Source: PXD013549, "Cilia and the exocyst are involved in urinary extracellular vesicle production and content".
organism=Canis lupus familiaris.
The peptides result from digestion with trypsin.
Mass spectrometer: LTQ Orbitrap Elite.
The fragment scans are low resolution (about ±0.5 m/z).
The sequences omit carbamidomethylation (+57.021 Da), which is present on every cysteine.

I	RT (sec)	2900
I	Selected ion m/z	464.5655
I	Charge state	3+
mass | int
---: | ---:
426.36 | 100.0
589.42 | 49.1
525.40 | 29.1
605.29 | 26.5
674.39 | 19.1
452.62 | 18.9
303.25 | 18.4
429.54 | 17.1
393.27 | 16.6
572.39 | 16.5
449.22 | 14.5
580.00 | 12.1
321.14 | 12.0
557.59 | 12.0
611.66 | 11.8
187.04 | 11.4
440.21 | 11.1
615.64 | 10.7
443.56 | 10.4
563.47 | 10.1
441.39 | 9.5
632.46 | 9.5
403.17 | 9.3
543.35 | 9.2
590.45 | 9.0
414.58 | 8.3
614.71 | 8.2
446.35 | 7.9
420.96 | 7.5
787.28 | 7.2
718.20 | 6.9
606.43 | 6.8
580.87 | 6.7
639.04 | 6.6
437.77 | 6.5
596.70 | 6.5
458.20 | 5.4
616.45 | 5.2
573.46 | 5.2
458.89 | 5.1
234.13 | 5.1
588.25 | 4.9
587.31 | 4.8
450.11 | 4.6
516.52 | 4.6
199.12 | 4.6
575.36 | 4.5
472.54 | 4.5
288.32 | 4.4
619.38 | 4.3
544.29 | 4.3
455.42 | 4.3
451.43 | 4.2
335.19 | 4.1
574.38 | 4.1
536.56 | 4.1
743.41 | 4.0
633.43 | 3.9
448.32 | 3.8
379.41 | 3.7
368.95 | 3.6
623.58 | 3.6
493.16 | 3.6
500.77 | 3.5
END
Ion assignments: 234.13 is y2 +SK | 321.14 is y3 +S | 605.29 is y5 +FH | 403.17 is y7(2+) +SL | 525.40 is y9(2+) +DE | 589.42 is y10(2+) +K | 639.04 is y11(2+) +V | 426.36 is y11(3+) | 674.39 is b6 | 787.28 is b7 +L | 580.00 is b10(2+) +FHS | 187.04 is a2 | 303.25 is y5(2+) or y3-H2O | 440.21 is b4-H2O or y4-H2O | 606.43 is y5+i
Peptide: DVKDESLFHSSK
Chance of being right: 0.99
Also possible: nothing close
Modified residues: none; Elemental formula: C60H94N16O22; Theoretical neutral mass: 1390.6729 Da; Mass error: +1.3 ppm; Matched intensity: 48%; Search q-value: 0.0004; Order taken from the database: D4-E5, F8-H9, S11-K12